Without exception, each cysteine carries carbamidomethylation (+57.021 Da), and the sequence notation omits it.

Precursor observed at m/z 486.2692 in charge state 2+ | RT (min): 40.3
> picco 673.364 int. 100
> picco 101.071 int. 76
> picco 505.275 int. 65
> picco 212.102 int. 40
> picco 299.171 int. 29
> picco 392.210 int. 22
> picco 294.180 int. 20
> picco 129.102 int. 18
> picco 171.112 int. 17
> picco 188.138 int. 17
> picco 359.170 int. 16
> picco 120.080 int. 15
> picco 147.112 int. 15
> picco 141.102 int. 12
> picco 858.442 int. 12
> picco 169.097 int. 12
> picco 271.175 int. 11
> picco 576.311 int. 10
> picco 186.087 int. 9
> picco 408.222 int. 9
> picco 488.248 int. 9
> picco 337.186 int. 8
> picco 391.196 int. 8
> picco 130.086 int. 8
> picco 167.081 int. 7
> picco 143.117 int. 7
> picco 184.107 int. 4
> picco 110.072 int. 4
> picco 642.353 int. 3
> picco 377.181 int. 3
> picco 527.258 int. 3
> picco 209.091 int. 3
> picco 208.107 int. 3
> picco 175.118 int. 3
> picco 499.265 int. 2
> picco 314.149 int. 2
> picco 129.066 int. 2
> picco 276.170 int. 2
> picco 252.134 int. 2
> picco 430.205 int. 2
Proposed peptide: IGQPAPNFK
Reliability: 99%
Lower-ranked matches: none found
Elemental formula: C45H70N12O12
Calculated monoisotopic mass: 970.5236 Da
Precursor mass error: +0.2 ppm
Matched intensity: 88%
Bonds covered: 8 of 8
Neutral mass: 970.524 Da
Termini: one end was not made by the enzyme
Residues whose order the peaks leave open: none
Annotation:
> picco 673.364 int. 100 <y6+>
> picco 101.071 int. 76 <imm(Q)>
> picco 505.275 int. 65 <y4+>
> picco 212.102 int. 40 <int PN>
> picco 299.171 int. 29 <b3+>
> picco 392.210 int. 22 <unknown>
> picco 294.180 int. 20 <y2+>
> picco 129.102 int. 18 <y1-H2O+>
> picco 171.112 int. 17 <b2+>
> picco 188.138 int. 17 <unknown>
> picco 359.170 int. 16 <int PNF>
> picco 120.080 int. 15 <imm(F)>
> picco 147.112 int. 15 <y1+>
> picco 141.102 int. 12 <int PA-CO>
> picco 858.442 int. 12 <y8+>
> picco 169.097 int. 12 <int PA>
> picco 271.175 int. 11 <a3+>
> picco 576.311 int. 10 <y5+>
> picco 186.087 int. 9 <int GQ>
> picco 408.222 int. 9 <y3+>
> picco 488.248 int. 9 <y4-NH3+>
> picco 337.186 int. 8 <y6++>
> picco 391.196 int. 8 <y3-NH3+>
> picco 130.086 int. 8 <y1-NH3+>
> picco 167.081 int. 7 <unknown>
> picco 143.117 int. 7 <a2+>
> picco 184.107 int. 4 <int PN-CO>
> picco 110.072 int. 4 <unknown>
> picco 642.353 int. 3 <unknown>
> picco 377.181 int. 3 <unknown>
> picco 527.258 int. 3 <int PAPNF>
> picco 209.091 int. 3 <unknown>
> picco 208.107 int. 3 <unknown>
> picco 175.118 int. 3 <unknown>
> picco 499.265 int. 2 <unknown>
> picco 314.149 int. 2 <unknown>
> picco 129.066 int. 2 <unknown>
> picco 276.170 int. 2 <y2-H2O+>
> picco 252.134 int. 2 <unknown>
> picco 430.205 int. 2 <int APNF>

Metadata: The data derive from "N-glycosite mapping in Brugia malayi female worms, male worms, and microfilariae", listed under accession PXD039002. The sample analysed here came from Brugia malayi. Sample conditions: material: whole worms; time: adult female; treatment: PNGase F deglycosylation in 18O water; extract: total tryptic peptides (no enrichment). Digestion of the proteins employed trypsin. Peptides were fragmented with HCD and the spectra were recorded on Q Exactive.